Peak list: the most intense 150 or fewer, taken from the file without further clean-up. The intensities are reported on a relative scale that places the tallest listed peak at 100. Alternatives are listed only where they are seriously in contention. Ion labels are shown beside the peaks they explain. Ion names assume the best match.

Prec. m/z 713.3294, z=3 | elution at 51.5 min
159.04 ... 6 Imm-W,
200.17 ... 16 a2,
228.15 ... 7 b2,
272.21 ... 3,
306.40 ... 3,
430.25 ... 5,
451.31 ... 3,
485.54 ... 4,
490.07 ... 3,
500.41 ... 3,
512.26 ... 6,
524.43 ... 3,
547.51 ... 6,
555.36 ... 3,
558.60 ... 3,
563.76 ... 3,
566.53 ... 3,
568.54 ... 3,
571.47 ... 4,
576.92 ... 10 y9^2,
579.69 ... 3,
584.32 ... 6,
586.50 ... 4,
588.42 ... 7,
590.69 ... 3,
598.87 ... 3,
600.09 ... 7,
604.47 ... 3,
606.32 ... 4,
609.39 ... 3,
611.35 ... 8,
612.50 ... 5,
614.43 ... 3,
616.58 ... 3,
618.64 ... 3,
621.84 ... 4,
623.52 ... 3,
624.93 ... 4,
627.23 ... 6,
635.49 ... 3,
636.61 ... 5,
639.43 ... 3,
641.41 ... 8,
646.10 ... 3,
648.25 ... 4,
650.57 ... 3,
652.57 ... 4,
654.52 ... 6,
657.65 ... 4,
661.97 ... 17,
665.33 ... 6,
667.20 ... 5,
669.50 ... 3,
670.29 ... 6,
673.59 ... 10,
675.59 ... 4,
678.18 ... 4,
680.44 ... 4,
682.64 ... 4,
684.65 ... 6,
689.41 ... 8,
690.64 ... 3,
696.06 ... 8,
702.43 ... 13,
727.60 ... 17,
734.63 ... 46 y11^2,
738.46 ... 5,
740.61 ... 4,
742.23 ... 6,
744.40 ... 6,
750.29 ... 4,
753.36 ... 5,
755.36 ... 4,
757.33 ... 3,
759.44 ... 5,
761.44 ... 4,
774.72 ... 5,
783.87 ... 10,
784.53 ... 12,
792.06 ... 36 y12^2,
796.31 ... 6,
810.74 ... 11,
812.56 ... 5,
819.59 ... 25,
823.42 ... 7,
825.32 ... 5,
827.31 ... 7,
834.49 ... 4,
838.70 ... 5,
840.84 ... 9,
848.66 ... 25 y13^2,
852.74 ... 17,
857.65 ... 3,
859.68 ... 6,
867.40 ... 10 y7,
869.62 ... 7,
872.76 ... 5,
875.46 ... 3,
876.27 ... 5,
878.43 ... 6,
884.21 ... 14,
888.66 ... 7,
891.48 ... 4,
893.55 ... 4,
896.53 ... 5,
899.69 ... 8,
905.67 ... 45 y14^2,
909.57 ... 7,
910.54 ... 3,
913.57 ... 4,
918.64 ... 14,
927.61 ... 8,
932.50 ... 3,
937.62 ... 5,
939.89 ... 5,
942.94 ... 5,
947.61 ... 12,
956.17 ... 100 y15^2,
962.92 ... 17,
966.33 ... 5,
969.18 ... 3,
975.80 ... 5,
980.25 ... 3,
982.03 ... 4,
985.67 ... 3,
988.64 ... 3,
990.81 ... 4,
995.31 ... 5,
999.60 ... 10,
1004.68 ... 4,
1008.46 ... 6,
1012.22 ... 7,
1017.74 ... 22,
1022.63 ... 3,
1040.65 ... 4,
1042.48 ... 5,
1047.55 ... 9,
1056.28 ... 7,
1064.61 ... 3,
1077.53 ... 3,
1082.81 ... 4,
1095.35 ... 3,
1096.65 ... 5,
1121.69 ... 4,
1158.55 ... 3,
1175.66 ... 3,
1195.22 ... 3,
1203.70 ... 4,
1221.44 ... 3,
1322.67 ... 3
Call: NLTNLDWEERPGTNYC(+57.02)R
Match confidence: secure, 99%
Modified residues: carbamidomethylation on C16
Chemical formula: C90H136N28O31S
Matched intensity: 28%
Bond coverage: 7 of 16
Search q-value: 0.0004
Protein match: Glutamate receptor (GRIN2B, A0ABM5GF56)
Position in protein: 1213-1229
Organism: Pogona vitticeps

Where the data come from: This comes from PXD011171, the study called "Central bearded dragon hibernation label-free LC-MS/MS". The biological source of the sample is Pogona vitticeps. For digestion, trypsin was used. Data acquired on Orbitrap Fusion Lumos. Fragment tolerance: 0.5 m/z.